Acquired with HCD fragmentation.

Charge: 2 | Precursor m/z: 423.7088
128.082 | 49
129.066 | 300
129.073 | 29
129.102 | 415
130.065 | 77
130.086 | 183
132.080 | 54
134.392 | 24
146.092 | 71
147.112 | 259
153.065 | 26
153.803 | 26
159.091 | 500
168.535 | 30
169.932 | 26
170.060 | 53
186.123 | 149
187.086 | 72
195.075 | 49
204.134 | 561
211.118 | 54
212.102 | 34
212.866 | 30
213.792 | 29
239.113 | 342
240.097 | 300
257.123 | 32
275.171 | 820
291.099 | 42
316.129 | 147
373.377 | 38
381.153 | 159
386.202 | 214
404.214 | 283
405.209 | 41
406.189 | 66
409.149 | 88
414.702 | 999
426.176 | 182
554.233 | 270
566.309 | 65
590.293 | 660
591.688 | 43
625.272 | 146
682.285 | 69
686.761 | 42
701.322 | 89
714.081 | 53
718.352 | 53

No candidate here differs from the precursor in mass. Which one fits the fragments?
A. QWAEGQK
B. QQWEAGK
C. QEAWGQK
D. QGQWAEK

Answer: B, QQWEAGK. Matched ions (b and y): 3 for A, 7 for B, 3 for C and 2 for D.

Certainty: very strong, 99%
Peaks accounted for: 129.066 = int AG, 129.102 = y1-H2O, 130.086 = y1-NH3, 147.112 = y1, 159.091 = immonium W, 186.123 = y2-H2O, 204.134 = y2, 239.113 = b2-H2O, 240.097 = b2-NH3, 257.123 = b2, 275.171 = y3, 316.129 = int WE, 386.202 = y4-H2O, 404.214 = y4, 414.702 = p-H2O^2, 426.176 = b3-NH3, 554.233 = b4-H2O, 590.293 = y5, 625.272 = b5-H2O, 701.322 = y6-NH3, 718.352 = y6